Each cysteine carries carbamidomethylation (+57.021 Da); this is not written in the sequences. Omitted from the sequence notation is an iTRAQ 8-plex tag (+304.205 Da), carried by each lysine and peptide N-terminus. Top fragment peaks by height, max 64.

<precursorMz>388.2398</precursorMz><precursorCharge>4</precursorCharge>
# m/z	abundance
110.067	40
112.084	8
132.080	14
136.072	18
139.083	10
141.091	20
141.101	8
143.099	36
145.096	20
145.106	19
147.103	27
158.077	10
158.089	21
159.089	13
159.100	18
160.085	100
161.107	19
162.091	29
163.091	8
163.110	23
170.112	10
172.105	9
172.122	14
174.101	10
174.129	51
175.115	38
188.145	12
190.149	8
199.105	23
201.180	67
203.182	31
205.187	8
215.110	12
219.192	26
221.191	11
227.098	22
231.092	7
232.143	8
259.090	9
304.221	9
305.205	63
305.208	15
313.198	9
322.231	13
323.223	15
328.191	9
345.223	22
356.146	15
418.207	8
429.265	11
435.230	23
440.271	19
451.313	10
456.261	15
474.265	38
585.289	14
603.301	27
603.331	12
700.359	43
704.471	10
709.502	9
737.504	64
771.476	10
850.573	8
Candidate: KLPEELGR [99%]
Mods: only the fixed ones | Monoisotopic mass: 1548.9449 Da | Bonds covered: 6 of 7 | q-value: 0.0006 | Protein's organism: Mus musculus | Stretches of unproven order: G7-R8
Interpreted peaks: y2-NH3 at 215.110 | y2 at 232.143 | y3 at 345.223 | y4-H2O at 456.261 | y4 at 474.265 | y5-H2O at 585.289 | y5 at 603.301 | y6 at 700.359 | b1 at 737.504

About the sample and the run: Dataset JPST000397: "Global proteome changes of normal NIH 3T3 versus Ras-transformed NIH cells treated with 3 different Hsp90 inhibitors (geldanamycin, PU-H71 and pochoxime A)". Sample: Mus musculus. Experimental condition: material: cultured fibroblast cells; time: 24 h treatment; medium: DMEM with 10% fetal bovine serum; mixed in run: normal NIH-3T3 and Ras-transformed NIH-3T3 cells treated with vehicle (DMSO), geldanamycin, PU-H71 or pochoxime A. The protein sample was treated with trypsin for digestion. Data acquired on TripleTOF 5600.